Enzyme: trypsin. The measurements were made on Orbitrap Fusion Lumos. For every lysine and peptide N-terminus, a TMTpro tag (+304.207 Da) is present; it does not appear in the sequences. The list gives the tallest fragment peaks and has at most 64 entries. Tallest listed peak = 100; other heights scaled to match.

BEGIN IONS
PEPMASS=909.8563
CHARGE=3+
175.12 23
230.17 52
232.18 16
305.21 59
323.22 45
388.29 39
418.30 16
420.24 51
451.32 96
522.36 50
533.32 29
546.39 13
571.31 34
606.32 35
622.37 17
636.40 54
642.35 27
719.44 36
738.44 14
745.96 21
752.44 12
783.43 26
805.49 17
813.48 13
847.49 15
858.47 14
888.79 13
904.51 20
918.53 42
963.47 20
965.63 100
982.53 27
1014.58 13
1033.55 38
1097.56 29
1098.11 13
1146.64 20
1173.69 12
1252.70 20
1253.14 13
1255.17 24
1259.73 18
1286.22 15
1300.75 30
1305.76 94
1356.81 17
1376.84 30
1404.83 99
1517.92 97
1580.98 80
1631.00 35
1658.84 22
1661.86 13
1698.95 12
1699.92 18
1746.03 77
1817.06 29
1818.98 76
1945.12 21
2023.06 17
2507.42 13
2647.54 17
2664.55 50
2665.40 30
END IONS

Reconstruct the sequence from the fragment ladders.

The precursor at m/z 909.8563 with charge 3+ has a neutral mass of 2726.547 Da.

Starting from water plus a proton (19.018), the y series reads from the C-terminus:
y1 451.32: +432.30 = K(+304.21)
y2 522.36: +71.04 = A
y3 636.40: +114.04 = N
y4 783.43: +147.03 = M(+15.99)
y6 982.53: +199.10 = a gap consistent with A + Q
y7 1097.56: +115.03 = D
Last y ion to whole peptide (MH+): 1629.99 = an unresolved gap

b ions, from the N-terminus, starting at a proton (1.007):
b1 420.24: +419.23 = D with the terminal +304.21
b2 533.32: +113.08 = L/I
b3 965.63: +432.31 = K(+304.21)
b? 1305.76: +340.13 = an unresolved gap
b? 1404.83: +99.07 = V
b? 1517.92: +113.09 = L/I
b? 1631.00: +113.08 = L/I
b? 1746.03: +115.03 = D
b? 1817.06: +71.03 = A
b? 1945.12: +128.06 = Q

These singly charged ions give only part of the sequence: DLK[340.13]VLLDAQM[Oxidation]NAK. L is written for L/I.

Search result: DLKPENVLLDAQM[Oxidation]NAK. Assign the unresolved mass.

340.13 = PEN (calculated 340.138)
Its calculated mass is 2726.546 Da, and the precursor gives 2726.547.

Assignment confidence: confident, 99%
Annotated peaks: 305.21 intact tag, 420.24 b1, 451.32 y1, 522.36 y2, 533.32 b2, 546.39 internal-LK, 636.40 y3, 719.44 y4-CH4SO, 783.43 y4, 847.49 y5-CH4SO, 918.53 y6-CH4SO, 965.63 b3, 982.53 y6, 1033.55 y7-CH4SO, 1097.56 y7, 1146.64 y8-CH4SO, 1259.73 y9-CH4SO, 1305.76 b6, 1376.84 a7, 1404.83 b7, 1517.92 b8, 1631.00 b9, 1746.03 b10, 1817.06 b11, 1945.12 b12